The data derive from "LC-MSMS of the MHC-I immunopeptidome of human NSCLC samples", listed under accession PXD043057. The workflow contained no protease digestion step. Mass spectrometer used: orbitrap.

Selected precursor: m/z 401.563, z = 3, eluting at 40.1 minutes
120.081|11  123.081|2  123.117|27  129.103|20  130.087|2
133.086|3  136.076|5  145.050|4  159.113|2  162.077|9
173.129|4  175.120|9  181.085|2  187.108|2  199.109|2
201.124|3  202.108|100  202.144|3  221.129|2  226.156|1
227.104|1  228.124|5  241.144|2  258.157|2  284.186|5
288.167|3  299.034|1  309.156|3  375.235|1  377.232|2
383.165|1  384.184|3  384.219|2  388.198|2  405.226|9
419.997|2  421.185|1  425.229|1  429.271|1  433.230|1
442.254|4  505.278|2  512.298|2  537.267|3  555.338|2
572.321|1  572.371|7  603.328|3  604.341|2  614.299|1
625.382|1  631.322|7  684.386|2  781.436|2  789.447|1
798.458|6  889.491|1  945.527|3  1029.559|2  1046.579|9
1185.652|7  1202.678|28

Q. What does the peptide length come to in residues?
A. Number of residues: 9.

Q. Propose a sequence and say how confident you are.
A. RTFPEIQRR
How sure: 0.99

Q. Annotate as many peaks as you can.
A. 175.120 y1; 798.458 y6; 945.527 y7; 1046.579 y8; 258.157 b2; 405.226 b3; 631.322 b5; 442.254 y3-17; 555.338 y4-17; 684.386 y5-17; 781.436 y6-17; 1029.559 y8-17; 388.198 b3-17; 614.299 b5-17; 377.232 a3; 603.328 a5; 1202.678 prec; 120.081 immonium F

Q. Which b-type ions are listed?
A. b2, b3 and b5.

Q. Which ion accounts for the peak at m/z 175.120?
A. The ion y1 gives the peak at m/z 175.120; it corresponds to the last residue (R), charge 1+.

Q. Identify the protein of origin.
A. Immunoglobulin delta heavy chain (P0DOX3), residues 181 to 189; it is shared, with other genes numbering 1.

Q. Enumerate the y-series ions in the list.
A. y1, y6, y7 and y8.